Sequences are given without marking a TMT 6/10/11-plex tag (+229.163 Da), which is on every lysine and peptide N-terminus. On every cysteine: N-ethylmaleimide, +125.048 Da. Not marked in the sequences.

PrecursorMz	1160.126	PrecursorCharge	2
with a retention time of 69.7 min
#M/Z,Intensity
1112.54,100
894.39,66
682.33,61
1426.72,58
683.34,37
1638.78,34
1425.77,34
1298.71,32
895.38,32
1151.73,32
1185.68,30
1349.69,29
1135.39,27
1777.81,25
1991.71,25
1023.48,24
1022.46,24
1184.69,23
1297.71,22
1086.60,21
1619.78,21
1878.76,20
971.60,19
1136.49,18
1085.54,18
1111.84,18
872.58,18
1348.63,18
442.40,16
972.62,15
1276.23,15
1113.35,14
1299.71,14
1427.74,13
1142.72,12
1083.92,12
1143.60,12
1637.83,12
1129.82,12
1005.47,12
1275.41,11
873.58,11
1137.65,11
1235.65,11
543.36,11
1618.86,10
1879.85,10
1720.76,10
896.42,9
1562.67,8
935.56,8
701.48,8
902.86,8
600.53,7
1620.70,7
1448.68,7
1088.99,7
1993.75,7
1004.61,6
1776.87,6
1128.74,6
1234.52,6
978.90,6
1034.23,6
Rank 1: VLTGTGNVNVIQPDYAMAAR
How sure: very high, 99%
PTMs: only the fixed ones
Theoretical neutral mass: 2318.2256 Da
Share of listed intensity explained: 35%
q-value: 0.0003
Protein: Mitochondrial ribosome-associated GTPase 1 (Mtg1, Q8R2R6)
Taxon: Mus musculus
Precursor neutral mass: 2318.237 Da
Residues whose order the peaks leave open: V1-L2, G6-N7, P13-D14, Y15-R20
What each peak is:
- 442.40: b2
- 543.36: b3
- 600.53: b4
- 682.33: y6
- 701.48: b5
- 872.58: b7
- 873.58: b7 isotope
- 894.39: y8
- 895.38: y8 isotope
- 971.60: b8
- 1004.61: y9-H2O
- 1005.47: y9-NH3
- 1022.46: y9
- 1085.54: b9
- 1184.69: b10
- 1234.52: y11
- 1297.71: b11
- 1348.63: y12
- 1425.77: b12
- 1618.86: y15
- 1637.83: b14
- 1776.87: y17

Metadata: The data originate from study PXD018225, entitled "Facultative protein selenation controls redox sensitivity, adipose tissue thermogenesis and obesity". The biological source of the sample is Mus musculus. Protein cleavage by trypsin. Which instrument and fragmentation? LTQ Orbitrap Velos and CID. Fragment tolerance: 0.5 m/z.